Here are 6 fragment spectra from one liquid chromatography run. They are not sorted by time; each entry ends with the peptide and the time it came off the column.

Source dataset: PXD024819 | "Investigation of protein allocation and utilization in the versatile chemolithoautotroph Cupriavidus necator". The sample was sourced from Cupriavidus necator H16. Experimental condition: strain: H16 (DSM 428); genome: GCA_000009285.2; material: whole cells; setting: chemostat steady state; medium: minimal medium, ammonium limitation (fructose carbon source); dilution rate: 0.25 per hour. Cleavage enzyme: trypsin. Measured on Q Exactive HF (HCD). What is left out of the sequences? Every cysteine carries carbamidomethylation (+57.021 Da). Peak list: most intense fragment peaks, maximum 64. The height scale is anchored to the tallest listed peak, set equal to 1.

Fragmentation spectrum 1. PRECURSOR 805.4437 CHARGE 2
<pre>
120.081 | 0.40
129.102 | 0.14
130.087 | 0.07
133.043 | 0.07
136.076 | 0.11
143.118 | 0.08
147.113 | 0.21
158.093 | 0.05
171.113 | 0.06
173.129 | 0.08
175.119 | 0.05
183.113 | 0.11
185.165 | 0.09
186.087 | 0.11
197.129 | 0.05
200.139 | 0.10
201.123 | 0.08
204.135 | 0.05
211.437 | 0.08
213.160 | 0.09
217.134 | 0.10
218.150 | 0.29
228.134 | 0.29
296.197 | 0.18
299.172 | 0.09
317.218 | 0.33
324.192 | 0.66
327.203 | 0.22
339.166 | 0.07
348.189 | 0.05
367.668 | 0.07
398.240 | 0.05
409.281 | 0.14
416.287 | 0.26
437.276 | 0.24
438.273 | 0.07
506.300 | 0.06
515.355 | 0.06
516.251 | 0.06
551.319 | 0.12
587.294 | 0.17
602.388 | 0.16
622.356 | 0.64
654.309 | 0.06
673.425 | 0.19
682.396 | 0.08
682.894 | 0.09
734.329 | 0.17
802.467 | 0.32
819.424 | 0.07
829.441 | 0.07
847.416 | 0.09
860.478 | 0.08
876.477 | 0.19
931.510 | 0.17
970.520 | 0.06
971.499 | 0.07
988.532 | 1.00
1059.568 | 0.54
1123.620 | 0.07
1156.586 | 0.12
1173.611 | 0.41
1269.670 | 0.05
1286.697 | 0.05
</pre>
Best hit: (pyro)-QIVLNAGEEASVVVAK
P(correct): 99%
Identified fragments: 129.102 = y1-H2O | 130.087 = y1-NH3 | 143.118 = VA-CO internal | 147.113 = y1 | 158.093 = NA-CO internal | 171.113 = VA internal | 185.165 = IV-CO internal | 186.087 = NA internal | 197.129 = a2 | 200.139 = y2-H2O | 201.123 = y2-NH3 | 213.160 = IV internal | 218.150 = y2 | 228.134 = LN internal | 296.197 = a3 | 299.172 = LNA internal | 317.218 = y3 | 324.192 = b3 | 327.203 = VLN internal | 398.240 = VLNA internal | 409.281 = a4 | 416.287 = y4 | 437.276 = b4 | 515.355 = y5 | 551.319 = b5 | 602.388 = y6 | 622.356 = b6 | 673.425 = y7 | 802.467 = y8 | 931.510 = y9 | 970.520 = y10-H2O | 971.499 = y10-NH3 | 988.532 = y10 | 1059.568 = y11 | 1156.586 = y12-NH3 | 1173.611 = y12 | 1269.670 = y13-NH3 | 1286.697 = y13
Recorded at 58.4 min

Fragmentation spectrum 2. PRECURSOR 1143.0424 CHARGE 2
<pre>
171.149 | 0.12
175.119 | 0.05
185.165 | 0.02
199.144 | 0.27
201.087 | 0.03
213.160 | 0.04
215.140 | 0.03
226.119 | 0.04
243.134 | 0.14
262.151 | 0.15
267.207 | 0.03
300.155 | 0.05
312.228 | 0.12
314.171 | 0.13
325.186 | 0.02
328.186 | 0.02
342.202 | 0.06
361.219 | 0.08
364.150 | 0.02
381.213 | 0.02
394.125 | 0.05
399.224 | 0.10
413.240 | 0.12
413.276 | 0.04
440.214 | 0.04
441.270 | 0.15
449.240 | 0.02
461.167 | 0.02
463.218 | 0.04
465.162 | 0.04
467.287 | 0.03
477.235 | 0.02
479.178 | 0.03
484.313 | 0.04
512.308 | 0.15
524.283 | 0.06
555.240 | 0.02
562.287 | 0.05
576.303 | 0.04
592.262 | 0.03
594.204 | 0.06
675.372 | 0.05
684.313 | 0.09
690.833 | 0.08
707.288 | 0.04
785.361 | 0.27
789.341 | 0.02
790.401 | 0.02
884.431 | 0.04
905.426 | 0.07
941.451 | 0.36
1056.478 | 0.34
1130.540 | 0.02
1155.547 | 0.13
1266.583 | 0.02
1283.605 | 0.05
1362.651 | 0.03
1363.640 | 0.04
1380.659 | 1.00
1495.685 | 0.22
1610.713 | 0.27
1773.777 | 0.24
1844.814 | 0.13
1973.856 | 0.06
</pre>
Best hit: VVIEAYDDPQVDGVTCYVSR
P(correct): 99%
Identified fragments: 171.149 = a2 | 175.119 = y1 | 185.165 = VI-CO internal | 199.144 = b2 | 201.087 = EA internal | 213.160 = VI internal | 215.140 = IE-CO internal | 226.119 = PQ internal | 243.134 = IE internal | 262.151 = y2 | 312.228 = b3 | 314.171 = IEA internal | 325.186 = PQV internal | 342.202 = VIE internal | 361.219 = y3 | 364.150 = EAY internal | 394.125 = YDD internal | 413.240 = VIEA internal | 413.276 = a4 | 440.214 = DPQV internal | 441.270 = b4 | 465.162 = AYDD internal | 477.235 = IEAY internal | 479.178 = EAYD internal | 484.313 = a5 | 512.308 = b5 | 524.283 = y4 | 675.372 = b6 | 684.313 = y5 | 690.833 = y12++ | 785.361 = y6 | 790.401 = b7 | 884.431 = y7 | 905.426 = b8 | 941.451 = y8 | 1056.478 = y9 | 1130.540 = b10 | 1155.547 = y10 | 1266.583 = y11-NH3 | 1283.605 = y11 | 1362.651 = y12-H2O | 1363.640 = y12-NH3 | 1380.659 = y12 | 1495.685 = y13 | 1610.713 = y14 | 1773.777 = y15 | 1844.814 = y16 | 1973.856 = y17
Recorded at 47.5 min

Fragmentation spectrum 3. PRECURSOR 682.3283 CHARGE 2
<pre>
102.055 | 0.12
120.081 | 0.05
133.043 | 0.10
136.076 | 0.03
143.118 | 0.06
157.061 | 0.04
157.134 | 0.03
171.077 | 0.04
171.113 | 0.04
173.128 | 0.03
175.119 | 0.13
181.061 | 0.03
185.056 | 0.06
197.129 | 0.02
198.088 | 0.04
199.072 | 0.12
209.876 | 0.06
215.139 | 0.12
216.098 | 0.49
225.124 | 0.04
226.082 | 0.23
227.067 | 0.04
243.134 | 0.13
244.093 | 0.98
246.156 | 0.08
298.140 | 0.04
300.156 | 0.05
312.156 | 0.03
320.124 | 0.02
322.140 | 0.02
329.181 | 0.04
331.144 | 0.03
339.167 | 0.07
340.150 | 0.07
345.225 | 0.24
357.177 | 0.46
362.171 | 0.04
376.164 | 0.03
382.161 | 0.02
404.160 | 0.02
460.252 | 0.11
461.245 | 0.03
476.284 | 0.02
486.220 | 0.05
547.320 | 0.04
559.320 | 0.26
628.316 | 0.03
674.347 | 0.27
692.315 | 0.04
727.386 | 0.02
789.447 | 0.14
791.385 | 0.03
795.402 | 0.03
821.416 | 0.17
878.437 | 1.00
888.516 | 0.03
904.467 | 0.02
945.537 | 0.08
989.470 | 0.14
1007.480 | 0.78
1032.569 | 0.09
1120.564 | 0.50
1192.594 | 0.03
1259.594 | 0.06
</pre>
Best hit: NELEGFDVDVAR
P(correct): 99%
Identified fragments: 102.055 = imm E | 120.081 = imm F | 143.118 = VA-CO internal | 171.113 = VA internal | 175.119 = y1 | 215.139 = EL-CO internal | 216.098 = a2 | 225.124 = EL-H2O internal | 226.082 = b2-H2O | 227.067 = b2-NH3 | 243.134 = EL internal | 244.093 = b2 | 246.156 = y2 | 300.156 = LEG internal | 320.124 = GFD internal | 329.181 = a3 | 339.167 = b3-H2O | 340.150 = b3-NH3 | 345.225 = y3 | 357.177 = b3 | 362.171 = FDV internal | 460.252 = y4 | 486.220 = b4 | 559.320 = y5 | 674.347 = y6 | 821.416 = y7 | 878.437 = y8 | 989.470 = y9-H2O | 1007.480 = y9 | 1120.564 = y10
Recorded at 43.8 min

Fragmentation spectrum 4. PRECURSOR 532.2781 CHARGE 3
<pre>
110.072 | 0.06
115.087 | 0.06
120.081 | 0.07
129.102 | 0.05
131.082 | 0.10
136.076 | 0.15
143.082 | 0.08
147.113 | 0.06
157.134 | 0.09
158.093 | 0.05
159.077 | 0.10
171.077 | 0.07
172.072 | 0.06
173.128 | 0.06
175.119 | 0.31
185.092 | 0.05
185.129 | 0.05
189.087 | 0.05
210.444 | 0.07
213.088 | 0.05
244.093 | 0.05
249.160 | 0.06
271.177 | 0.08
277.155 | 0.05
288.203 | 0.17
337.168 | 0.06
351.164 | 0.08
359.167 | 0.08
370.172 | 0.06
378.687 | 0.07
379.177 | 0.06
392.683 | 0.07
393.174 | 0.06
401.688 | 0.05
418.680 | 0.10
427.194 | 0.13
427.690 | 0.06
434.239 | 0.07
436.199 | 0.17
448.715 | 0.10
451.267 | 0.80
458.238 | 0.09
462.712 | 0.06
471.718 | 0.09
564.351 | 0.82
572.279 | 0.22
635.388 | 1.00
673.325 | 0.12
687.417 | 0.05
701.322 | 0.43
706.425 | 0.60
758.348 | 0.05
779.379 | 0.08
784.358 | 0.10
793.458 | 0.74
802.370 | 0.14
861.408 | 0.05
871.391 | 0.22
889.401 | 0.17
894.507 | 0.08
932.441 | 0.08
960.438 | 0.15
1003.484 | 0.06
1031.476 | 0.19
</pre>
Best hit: SDRVNETSAALYLR
P(correct): 99%
Identified fragments: 115.087 = AA-CO internal | 131.082 = SA-CO internal | 136.076 = imm Y | 143.082 = AA internal | 157.134 = AL-CO internal | 158.093 = y1-NH3 | 159.077 = SA internal | 171.077 = TS-H2O internal | 175.119 = y1 | 185.129 = AL internal | 189.087 = TS internal | 244.093 = NE internal | 249.160 = LY-CO internal | 271.177 = y2-NH3 | 277.155 = LY internal | 288.203 = y2 | 351.164 = b6++ | 359.167 = b3 | 392.683 = b7-H2O++ | 393.174 = b7-NH3++ | 401.688 = b7++ | 434.239 = y3-NH3 | 436.199 = b8-H2O++ | 451.267 = y3 | 458.238 = b4 | 471.718 = b9-H2O++ | 564.351 = y4 | 572.279 = b5 | 635.388 = y5 | 673.325 = a6 | 701.322 = b6 | 706.425 = y6 | 784.358 = b7-H2O | 793.458 = y7 | 802.370 = b7 | 861.408 = a8 | 871.391 = b8-H2O | 889.401 = b8 | 894.507 = y8 | 932.441 = a9 | 960.438 = b9 | 1003.484 = a10 | 1031.476 = b10
Recorded at 32.1 min

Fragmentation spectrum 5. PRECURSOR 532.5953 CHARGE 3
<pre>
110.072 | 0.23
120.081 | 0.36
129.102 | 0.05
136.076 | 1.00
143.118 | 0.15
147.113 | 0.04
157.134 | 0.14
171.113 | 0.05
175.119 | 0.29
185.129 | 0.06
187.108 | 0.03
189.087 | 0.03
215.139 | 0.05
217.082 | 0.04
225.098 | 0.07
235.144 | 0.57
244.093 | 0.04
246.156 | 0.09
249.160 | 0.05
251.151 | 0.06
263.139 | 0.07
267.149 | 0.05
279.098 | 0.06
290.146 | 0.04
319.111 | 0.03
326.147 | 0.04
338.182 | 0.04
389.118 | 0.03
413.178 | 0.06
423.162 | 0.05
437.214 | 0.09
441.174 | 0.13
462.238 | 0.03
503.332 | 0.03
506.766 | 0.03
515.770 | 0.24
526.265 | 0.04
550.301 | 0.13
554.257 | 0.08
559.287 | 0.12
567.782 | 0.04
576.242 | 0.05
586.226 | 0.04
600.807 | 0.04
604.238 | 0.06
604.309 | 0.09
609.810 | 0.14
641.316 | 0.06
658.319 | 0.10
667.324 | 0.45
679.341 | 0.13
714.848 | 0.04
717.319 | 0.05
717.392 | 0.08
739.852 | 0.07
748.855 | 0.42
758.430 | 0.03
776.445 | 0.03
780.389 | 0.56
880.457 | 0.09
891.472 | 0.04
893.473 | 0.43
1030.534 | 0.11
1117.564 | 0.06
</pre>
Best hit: VYDTSHLTELFDR
P(correct): 99%
Identified fragments: 110.072 = imm H | 120.081 = imm F | 136.076 = imm Y | 175.119 = y1 | 189.087 = TS internal | 215.139 = LT internal | 217.082 = DT internal | 225.098 = SH internal | 235.144 = a2 | 251.151 = HL internal | 263.139 = b2 | 279.098 = YD internal | 290.146 = y2 | 326.147 = TSH internal | 338.182 = SHL internal | 437.214 = y3 | 441.174 = DTSH internal | 506.766 = y8-H2O++ | 515.770 = y8++ | 550.301 = y4 | 559.287 = y9++ | 600.807 = y10-H2O++ | 609.810 = y10++ | 658.319 = y11-H2O++ | 667.324 = y11++ | 679.341 = y5 | 739.852 = y12-H2O++ | 748.855 = y12++ | 780.389 = y6 | 893.473 = y7 | 1030.534 = y8 | 1117.564 = y9
Apparently also in the isolation window: ALYLAAWEK (2+, m/z 532.79): 147.113 = y1 | 185.129 = b2 | 462.238 = y3 | 604.309 = y5 | 717.392 = y6 | 880.457 = y7
Recorded at 46.2 min

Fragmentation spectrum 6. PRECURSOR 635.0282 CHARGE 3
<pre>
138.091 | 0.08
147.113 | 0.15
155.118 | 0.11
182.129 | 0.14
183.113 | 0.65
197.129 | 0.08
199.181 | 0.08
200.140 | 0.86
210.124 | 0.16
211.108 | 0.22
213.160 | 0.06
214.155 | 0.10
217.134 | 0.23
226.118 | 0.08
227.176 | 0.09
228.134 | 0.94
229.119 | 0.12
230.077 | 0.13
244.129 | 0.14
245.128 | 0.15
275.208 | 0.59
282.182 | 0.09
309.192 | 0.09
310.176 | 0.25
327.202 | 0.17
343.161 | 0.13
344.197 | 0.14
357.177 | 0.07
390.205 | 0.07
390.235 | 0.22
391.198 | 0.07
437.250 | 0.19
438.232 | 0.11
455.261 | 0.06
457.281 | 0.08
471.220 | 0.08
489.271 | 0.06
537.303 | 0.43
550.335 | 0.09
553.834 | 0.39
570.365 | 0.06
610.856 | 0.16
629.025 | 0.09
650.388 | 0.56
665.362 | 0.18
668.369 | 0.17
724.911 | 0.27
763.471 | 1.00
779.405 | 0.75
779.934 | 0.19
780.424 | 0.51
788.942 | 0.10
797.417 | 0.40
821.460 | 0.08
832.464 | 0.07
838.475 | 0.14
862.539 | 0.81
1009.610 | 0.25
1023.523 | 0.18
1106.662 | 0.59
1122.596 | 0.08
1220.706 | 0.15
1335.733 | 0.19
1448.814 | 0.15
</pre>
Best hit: QVVQLDNPFVLLFDKK
P(correct): 99%
Identified fragments: 147.113 = y1 | 199.181 = LL-CO internal | 200.140 = a2 | 210.124 = b2-H2O | 211.108 = b2-NH3 | 213.160 = VL internal | 217.134 = PF-CO internal | 227.176 = LL internal | 228.134 = b2 | 229.119 = LD internal | 230.077 = DN internal | 244.129 = DK internal | 245.128 = PF internal | 275.208 = y2 | 309.192 = b3-H2O | 310.176 = b3-NH3 | 327.202 = b3 | 343.161 = LDN internal | 344.197 = PFV internal | 357.177 = QLD internal | 390.235 = y3 | 391.198 = FDK internal | 437.250 = b4-H2O | 438.232 = b4-NH3 | 455.261 = b4 | 457.281 = PFVL internal | 471.220 = QLDN internal | 489.271 = LLFD internal | 537.303 = y4 | 550.335 = b5-H2O | 553.834 = y9++ | 570.365 = PFVLL internal | 610.856 = y10++ | 629.025 = parent-H2O+++ | 650.388 = y5 | 665.362 = b6-H2O | 668.369 = y11++ | 724.911 = y12++ | 763.471 = y6 | 779.405 = b7-H2O | 779.934 = y13-H2O++ | 780.424 = y13-NH3++ | 788.942 = y13++ | 797.417 = b7 | 838.475 = y14++ | 862.539 = y7 | 1009.610 = y8 | 1023.523 = b9-H2O | 1106.662 = y9 | 1122.596 = b10-H2O | 1220.706 = y10 | 1335.733 = y11 | 1448.814 = y12
Recorded at 62.4 min